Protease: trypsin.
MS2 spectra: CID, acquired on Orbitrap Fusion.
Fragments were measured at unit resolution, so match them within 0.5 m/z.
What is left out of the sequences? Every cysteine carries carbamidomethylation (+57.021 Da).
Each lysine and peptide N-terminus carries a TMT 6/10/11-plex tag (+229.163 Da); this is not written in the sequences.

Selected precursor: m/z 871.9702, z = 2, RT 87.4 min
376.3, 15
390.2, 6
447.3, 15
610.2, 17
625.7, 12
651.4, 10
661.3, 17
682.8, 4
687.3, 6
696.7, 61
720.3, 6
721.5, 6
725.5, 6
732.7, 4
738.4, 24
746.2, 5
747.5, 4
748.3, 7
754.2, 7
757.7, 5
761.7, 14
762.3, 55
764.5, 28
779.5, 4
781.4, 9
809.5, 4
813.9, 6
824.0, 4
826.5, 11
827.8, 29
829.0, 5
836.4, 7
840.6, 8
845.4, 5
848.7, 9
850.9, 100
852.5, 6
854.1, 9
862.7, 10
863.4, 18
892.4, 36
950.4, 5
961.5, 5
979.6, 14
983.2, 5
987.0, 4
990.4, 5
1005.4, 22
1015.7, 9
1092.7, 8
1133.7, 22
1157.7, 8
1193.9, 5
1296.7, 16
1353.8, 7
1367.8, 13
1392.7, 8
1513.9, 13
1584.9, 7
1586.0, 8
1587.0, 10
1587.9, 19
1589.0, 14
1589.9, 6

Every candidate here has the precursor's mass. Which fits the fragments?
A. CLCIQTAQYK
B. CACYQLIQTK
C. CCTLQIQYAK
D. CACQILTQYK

C, that is, CCTLQIQYAK. The number of matched b and y ions is 6 for A, 4 for B, 16 for C and 5 for D.

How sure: near certain, 99%
Annotation: 376.3 y1; 447.3 y2; 610.2 y3; 738.4 y4; 979.6 y6; 1092.7 y7; 1193.9 y8; 1353.8 y9; 390.2 b1; 651.4 b3; 764.5 b4; 892.4 b5; 1005.4 b6; 1133.7 b7; 1296.7 b8; 1367.8 b9; 721.5 y4-NH3; 961.5 y6-H2O; 746.2 b4-H2O; 862.7 parent-H2O²⁺